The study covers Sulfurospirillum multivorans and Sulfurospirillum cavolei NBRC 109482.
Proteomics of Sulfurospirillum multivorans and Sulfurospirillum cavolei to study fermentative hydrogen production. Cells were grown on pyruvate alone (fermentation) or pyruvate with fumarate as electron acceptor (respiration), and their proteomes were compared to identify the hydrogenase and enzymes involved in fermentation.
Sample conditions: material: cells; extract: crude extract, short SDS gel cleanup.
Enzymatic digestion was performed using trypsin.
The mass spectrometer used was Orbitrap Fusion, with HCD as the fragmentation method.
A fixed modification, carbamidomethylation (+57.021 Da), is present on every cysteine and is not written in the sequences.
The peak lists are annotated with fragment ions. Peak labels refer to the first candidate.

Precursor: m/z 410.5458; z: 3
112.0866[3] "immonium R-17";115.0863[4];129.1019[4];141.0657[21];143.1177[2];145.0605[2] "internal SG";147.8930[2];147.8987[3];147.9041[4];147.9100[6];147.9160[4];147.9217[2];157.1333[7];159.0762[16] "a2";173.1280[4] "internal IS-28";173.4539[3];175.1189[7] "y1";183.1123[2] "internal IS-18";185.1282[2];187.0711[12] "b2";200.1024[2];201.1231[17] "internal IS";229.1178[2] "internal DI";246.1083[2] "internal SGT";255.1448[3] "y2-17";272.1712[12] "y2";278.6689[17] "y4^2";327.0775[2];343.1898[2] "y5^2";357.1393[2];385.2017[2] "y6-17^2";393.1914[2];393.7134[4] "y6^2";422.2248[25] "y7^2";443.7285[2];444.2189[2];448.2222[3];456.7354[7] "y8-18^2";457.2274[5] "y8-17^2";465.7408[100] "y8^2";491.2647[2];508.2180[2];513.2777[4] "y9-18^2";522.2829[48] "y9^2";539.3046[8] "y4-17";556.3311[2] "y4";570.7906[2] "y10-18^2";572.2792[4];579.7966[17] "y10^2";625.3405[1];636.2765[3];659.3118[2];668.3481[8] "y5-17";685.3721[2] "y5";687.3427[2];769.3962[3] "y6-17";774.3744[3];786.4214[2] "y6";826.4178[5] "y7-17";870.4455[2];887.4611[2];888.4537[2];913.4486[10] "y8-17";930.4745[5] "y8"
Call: ADISGTEQRPR
Probability correct: 99%
Other candidates: none
Calculated mass: 1228.6160 Da
Precursor mass error: -0.4 ppm
Explained intensity: 78%
Bonds covered: 9 of 10
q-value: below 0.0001
From protein: Large ribosomal subunit protein uL18 (rplR, A0AA86ANT6)
Position in protein: 22-32
Organism: Sulfurospirillum multivorans
Measured neutral mass: 1228.616 Da